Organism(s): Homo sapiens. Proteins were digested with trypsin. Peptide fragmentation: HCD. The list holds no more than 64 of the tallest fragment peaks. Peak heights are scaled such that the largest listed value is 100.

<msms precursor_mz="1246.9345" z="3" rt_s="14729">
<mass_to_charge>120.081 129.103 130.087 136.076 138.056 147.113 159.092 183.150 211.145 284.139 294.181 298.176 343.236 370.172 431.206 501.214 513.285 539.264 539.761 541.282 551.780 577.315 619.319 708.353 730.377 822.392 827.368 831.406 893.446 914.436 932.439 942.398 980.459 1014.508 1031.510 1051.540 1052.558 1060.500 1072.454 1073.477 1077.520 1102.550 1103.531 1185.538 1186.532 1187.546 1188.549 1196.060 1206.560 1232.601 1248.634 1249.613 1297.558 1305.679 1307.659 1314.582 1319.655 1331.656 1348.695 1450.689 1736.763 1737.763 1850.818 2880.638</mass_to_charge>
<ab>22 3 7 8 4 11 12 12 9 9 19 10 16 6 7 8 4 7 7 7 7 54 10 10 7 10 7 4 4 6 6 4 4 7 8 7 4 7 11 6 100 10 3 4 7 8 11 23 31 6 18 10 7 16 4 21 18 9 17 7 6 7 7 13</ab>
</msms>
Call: (+43.01)-KIGYNPDTVAFVPISGWNGDNMLEPSANMPWFK [99%]
Modifications: carbamylation on the N-terminus
Calculated mass: 3737.7647 Da
Mass error: +4.5 ppm
Backbone bonds with an ion: 20 of 32
Order taken from the database: K1-N5, P6-D7, P13-W17, G19-N21, P30-W31
Fragment ions:
| m/z | ion |
|---|---|
| 120.081 | Imm-F |
| 129.103 | y1-H2O |
| 130.087 | y1-NH3 |
| 136.076 | Imm-Y |
| 147.113 | y1 |
| 159.092 | Imm-W |
| 183.150 | int(PI-CO) |
| 211.145 | int(PI) |
| 284.139 | int(PW) |
| 294.181 | y2 |
| 298.176 | int(PIS) |
| 370.172 | int(PSAN) |
| 431.206 | int(PWF) |
| 501.214 | int(PSANM) |
| 539.264 | y9^2+ |
| 539.761 | y9^2+ iso1 |
| 551.780 | b10^2+ |
| 577.315 | y4 |
| 619.319 | b5 |
| 708.353 | y5 |
| 822.392 | y6 |
| 831.406 | b7 |
| 893.446 | y7 |
| 914.436 | b8-H2O |
| 932.439 | b8 |
| 980.459 | y8 |
| 1014.508 | b9-NH3 |
| 1031.510 | b9 |
| 1060.500 | y9-NH3 |
| 1077.520 | y9 |
| 1102.550 | b10 |
| 1187.546 | y21-NH3^2+ |
| 1188.549 | y10-H2O |
| 1196.060 | y21^2+ |
| 1206.560 | y10 |
| 1232.601 | b11-NH3 |
| 1249.613 | b11 |
| 1319.655 | y11 |
| 1331.656 | b24^2+ |
| 1348.695 | b12 |
| 1450.689 | y12 |
| 1736.763 | y15 |
| 1737.763 | y15 iso1 |
| 1850.818 | y16 |